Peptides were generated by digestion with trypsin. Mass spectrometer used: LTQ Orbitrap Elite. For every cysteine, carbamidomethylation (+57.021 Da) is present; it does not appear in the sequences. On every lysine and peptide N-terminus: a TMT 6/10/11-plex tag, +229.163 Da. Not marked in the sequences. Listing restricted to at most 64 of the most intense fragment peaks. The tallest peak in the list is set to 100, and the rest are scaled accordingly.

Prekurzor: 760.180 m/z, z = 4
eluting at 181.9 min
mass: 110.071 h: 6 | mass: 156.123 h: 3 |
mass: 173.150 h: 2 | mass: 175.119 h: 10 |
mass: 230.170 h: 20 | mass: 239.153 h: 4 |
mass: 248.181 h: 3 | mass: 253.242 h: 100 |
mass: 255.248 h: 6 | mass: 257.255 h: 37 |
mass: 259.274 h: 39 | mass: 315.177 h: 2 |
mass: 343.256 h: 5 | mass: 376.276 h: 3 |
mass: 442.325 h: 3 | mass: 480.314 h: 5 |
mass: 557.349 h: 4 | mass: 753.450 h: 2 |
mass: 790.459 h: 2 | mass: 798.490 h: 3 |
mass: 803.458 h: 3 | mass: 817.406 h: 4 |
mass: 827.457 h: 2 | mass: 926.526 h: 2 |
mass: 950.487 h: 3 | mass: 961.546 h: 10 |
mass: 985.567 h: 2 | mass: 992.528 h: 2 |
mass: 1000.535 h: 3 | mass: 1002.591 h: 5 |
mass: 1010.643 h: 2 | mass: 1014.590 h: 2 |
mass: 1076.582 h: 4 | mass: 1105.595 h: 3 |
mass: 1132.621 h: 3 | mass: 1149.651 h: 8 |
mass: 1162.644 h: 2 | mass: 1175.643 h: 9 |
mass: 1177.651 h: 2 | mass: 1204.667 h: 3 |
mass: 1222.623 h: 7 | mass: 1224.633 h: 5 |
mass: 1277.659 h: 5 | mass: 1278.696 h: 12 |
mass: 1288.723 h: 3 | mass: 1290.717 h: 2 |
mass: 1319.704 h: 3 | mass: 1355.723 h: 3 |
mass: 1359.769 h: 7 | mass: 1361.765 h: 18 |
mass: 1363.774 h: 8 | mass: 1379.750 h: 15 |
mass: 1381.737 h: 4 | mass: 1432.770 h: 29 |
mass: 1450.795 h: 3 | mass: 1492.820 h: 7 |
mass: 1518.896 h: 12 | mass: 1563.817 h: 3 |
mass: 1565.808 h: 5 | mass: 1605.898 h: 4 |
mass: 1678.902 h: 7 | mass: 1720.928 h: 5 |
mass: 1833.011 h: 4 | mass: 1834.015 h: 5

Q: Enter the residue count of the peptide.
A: The peptide has 20 residues.

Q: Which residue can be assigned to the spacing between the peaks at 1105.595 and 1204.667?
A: gap=99.072; residue=valine (V); residue mass=99.068

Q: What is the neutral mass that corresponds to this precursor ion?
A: The calculation (m/z − 1.00728) × 4 returns 3036.691 Da.

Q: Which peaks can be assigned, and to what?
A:
m/z 175.119: y1
m/z 1002.591: y6
m/z 1149.651: y7
m/z 1278.696: y8
m/z 1379.750: y9
m/z 1492.820: y10
m/z 1605.898: y11
m/z 803.458: y11²⁺
m/z 1720.928: y12
m/z 1834.015: y13
m/z 1105.595: b6
m/z 1204.667: b7
m/z 1432.770: b9
m/z 985.567: y6-NH3
m/z 1132.621: y7-NH3
m/z 230.170: intact tag

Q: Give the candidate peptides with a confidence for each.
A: GKATECVLDLLTEFNKVQER
Confidence: very high

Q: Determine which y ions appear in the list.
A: y1, y6, y7, y8, y9, y10, y11, y12 and y13.

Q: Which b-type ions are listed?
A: b6, b7 and b9.

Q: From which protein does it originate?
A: Fucolectin tachylectin-4 pentraxin-1 domain-containing protein (MGAL_10B059956, A0A8B6E4M4), residues 24 to 43.